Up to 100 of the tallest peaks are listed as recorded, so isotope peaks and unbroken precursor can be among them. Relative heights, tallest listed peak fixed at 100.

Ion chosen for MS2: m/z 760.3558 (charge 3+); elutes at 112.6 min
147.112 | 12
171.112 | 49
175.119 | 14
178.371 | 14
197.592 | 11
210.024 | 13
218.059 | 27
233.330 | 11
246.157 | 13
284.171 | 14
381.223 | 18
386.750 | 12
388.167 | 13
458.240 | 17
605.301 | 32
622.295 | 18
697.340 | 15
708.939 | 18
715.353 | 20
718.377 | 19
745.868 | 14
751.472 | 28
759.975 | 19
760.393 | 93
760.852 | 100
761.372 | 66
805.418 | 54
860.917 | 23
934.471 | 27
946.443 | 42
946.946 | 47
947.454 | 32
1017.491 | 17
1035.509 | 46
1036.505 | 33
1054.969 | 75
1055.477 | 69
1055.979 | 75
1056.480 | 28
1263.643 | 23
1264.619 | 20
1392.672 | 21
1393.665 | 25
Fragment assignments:
147.112 → y1
284.171 → y2
458.240 → y4
605.301 → y5
718.377 → y6
805.418 → y7
934.471 → y8
1035.509 → y9
1263.643 → y11
1392.672 → y12
946.443 → y17(2+)
1054.969 → y19(2+)
171.112 → b2
388.167 → b4
1017.491 → y9-H2O
218.059 → GC(+57.02) internal
946.946 → y17(2+)+i
947.454 → y17(2+)+2i
1036.505 → y9+i
1055.477 → y19(2+)+i
1055.979 → y19(2+)+2i
1056.480 → y19(2+)+3i
1393.665 → y12+i
First choice: AVGC(+57.02)GDLDVEDLTESLFSSHK
Match probability: 99%
Monoisotopic mass: 2278.0423 Da; Explained intensity: 60%; Cleavages seen: 12 of 20; Precursor neutral mass: 2278.046 Da; Order not fixed by the main ion series: A1-V2, G3-C4, G5-V9, D11-L12

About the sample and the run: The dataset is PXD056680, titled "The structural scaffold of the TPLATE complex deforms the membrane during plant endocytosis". The biological source of the sample is Arabidopsis thaliana. The enzyme used for digestion was trypsin.